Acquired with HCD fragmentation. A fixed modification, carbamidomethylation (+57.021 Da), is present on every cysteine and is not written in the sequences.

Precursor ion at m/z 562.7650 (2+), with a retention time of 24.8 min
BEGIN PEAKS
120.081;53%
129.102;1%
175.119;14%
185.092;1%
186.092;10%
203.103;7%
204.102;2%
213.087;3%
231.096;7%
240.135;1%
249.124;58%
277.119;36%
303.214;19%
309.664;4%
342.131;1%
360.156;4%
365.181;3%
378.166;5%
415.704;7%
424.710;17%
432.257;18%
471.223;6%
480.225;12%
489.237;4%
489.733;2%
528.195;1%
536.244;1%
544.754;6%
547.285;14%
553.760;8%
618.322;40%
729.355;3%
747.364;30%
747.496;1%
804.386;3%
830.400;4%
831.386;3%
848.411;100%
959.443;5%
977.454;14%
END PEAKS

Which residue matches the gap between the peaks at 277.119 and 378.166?
Observed 101.047, residue mass 101.048, matched to threonine (T).

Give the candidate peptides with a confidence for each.
FETEADEKR, probability 99%

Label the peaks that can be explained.
120.081 (Imm-F) | 175.119 (y1) | 203.103 (ET-28 internal) | 213.087 (ET-18 internal) | 231.096 (ET internal) | 249.124 (a2) | 277.119 (b2) | 303.214 (y2) | 309.664 (y5(2+)) | 360.156 (b3-18) | 365.181 (y6-18(2+)) | 378.166 (b3) | 415.704 (y7-18(2+)) | 424.710 (y7(2+)) | 432.257 (y3) | 480.225 (y8-18(2+)) | 547.285 (y4) | 553.760 (precursor-18(2+)) | 618.322 (y5) | 729.355 (y6-18) | 747.364 (y6) | 830.400 (y7-18) | 831.386 (y7-17) | 848.411 (y7) | 959.443 (y8-18) | 977.454 (y8)

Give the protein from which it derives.
Regulator of G-protein signaling 3 (RGS3, P49796), residues 681 to 689.

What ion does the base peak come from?
The signal at m/z 848.411 is annotated y7: the last 7 residues (TEADEKR), charge 1+.

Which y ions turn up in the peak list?
y1, y2, y3, y4, y5, y6, y7 and y8.

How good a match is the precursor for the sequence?
The calculated m/z comes out at 562.7646, for an error of +0.8 ppm.